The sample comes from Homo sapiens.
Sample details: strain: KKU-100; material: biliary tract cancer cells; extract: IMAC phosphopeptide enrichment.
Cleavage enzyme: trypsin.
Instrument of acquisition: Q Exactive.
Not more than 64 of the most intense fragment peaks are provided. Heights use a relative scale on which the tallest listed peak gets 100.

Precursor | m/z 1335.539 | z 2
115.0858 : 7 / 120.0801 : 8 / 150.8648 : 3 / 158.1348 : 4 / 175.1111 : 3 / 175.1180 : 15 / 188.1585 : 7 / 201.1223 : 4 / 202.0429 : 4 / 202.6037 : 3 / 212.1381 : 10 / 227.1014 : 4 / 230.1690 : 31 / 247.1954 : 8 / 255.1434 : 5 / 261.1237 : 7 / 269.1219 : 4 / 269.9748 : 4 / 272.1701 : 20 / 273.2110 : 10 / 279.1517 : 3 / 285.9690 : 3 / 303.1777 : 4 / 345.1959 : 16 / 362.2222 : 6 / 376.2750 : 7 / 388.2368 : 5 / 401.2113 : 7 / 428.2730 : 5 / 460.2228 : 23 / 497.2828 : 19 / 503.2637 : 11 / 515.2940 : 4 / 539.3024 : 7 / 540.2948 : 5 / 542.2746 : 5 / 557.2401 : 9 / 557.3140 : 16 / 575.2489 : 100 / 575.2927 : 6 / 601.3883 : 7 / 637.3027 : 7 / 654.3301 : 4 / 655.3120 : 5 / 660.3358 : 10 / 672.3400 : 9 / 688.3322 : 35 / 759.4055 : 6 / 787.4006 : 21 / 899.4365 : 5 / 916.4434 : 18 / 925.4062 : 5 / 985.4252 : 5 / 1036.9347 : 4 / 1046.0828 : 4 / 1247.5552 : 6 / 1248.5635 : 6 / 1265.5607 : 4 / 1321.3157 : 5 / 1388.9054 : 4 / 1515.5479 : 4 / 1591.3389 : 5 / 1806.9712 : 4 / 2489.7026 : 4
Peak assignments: 120.0801 (imm F) | 175.1180 (y1) | 230.1690 (intact tag) | 255.1434 (y2-NH3) | 272.1701 (y2) | 345.1959 (b1) | 428.2730 (y3) | 460.2228 (b2) | 539.3024 (y4-H2O) | 557.2401 (b3-H2O) | 557.3140 (y4) | 575.2489 (b3) | 654.3301 (y5-H2O) | 655.3120 (y5-NH3) | 660.3358 (a4) | 672.3400 (y5) | 688.3322 (b4) | 759.4055 (a5) | 787.4006 (b5) | 916.4434 (b6) | 985.4252 (y8-H3PO4) | 1247.5552 (b9-H3PO4) | 1248.5635 (b9-H3PO4 M+1)
Interpretation: [TMT6plex]-DDDLVEFS[Phospho]DLES[Phospho]EDDERPR
Probability: 0.99
Calculated monoisotopic mass: 2669.0622 Da
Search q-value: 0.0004
Protein match: Chromodomain-helicase-DNA-binding protein 8 (CHD8, Q9HCK8)
Organism: Homo sapiens
Measured neutral mass: 2669.063 Da
Residues the ladder does not order: F7-D14